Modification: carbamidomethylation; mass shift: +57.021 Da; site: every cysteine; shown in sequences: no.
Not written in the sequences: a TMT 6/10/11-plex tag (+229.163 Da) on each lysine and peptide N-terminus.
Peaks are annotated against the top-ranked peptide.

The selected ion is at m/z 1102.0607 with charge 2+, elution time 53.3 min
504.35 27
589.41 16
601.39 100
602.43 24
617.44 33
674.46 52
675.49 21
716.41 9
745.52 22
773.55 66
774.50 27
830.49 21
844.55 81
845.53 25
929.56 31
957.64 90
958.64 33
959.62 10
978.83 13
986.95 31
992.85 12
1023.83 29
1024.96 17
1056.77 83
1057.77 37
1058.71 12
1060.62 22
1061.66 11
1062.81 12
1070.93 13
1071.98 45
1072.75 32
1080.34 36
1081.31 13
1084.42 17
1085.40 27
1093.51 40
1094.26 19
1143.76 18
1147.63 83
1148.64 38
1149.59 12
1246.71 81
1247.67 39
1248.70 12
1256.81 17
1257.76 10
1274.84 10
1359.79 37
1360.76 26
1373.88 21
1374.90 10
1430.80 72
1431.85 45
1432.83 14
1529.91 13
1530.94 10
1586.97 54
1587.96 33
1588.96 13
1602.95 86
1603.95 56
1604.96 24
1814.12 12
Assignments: 504.35 b2, 589.41 a3, 601.39 y5, 602.43 y5 M+1, 617.44 b3, 674.46 b4, 675.49 b4 M+1, 716.41 y6, 745.52 a5, 773.55 b5, 774.50 b5 M+1, 830.49 y7, 844.55 b6, 845.53 b6 M+1, 929.56 y8, 957.64 b7, 958.64 b7 M+1, 1056.77 b8, 1057.77 b8 M+1, 1060.62 y9, 1061.66 y9 M+1, 1093.51 parent-H2O 2+, 1143.76 b9, 1147.63 y10, 1148.64 y10 M+1, 1246.71 y11, 1247.67 y11 M+1, 1256.81 b10-H2O, 1274.84 b10, 1359.79 y12, 1360.76 y12 M+1, 1373.88 b11, 1374.90 b11 M+1, 1430.80 y13, 1431.85 y13 M+1, 1529.91 y14, 1530.94 y14 M+1, 1586.97 y15, 1587.96 y15 M+1, 1602.95 b13, 1603.95 b13 M+1, 1814.12 y17
Candidate: CNLGVAIVSMVNN(+0.98)STTHR, 99%
Mods: deamidation on N13 | Theoretical neutral mass: 2202.1088 Da | Matched intensity: 79% | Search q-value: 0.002 | Protein: Vesicular glutamate transporter 1 (Slc17a7, Q3TXX4) | Order not fixed by the main ion series: S14-R18

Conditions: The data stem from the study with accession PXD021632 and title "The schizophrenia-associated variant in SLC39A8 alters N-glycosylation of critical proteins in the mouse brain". The sample was taken from Mus musculus. Sample conditions: material: cerebral cortex; time: adult; extract: N-glycopeptides (HILIC and multi-lectin enrichment, PNGase F deglycosylated); fraction: 15. The enzyme used for digestion was trypsin. Spectra were recorded on Orbitrap Fusion Lumos using CID fragmentation. Expect fragment mass errors of up to 0.5 m/z.